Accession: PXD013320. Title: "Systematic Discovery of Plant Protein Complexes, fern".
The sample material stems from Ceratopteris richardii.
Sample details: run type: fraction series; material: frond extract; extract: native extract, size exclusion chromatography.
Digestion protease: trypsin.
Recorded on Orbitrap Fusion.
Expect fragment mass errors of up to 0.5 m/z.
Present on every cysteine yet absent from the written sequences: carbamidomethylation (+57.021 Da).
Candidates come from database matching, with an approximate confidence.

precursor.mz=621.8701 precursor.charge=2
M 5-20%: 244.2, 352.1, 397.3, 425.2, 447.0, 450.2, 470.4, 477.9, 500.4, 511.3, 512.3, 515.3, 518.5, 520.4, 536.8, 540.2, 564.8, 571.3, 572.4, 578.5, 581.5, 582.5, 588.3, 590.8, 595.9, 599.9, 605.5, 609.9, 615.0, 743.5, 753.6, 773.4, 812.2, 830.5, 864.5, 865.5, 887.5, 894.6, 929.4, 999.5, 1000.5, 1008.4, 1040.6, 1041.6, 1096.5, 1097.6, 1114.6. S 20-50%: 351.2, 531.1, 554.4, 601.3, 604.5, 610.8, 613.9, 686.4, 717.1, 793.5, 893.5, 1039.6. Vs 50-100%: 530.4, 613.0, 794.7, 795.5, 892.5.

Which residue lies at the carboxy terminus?
K = lysine.

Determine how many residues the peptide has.
Length: 11 residues.

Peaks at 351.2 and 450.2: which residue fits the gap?
Here the gap is 99.0, a match for valine (V) with its residue mass of 99.1.

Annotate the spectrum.
- 351.2: y3
- 450.2: y4
- 470.4: b4
- 564.8: y10 2+
- 613.0: precursor-H2O 2+
- 773.4: y7
- 793.5: b7
- 864.5: a8
- 892.5: b8
- 893.5: b8 isotope
- 929.4: y8
- 1039.6: b9
- 1096.5: b10

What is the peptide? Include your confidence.
NAQRPLLVFGK, probability 0.99

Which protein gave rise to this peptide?
2-hydroxyacyl-CoA lyase (KP509_25G075700, A0A8T2RUJ0), residues 212 to 222.

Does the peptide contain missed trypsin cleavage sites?
None present.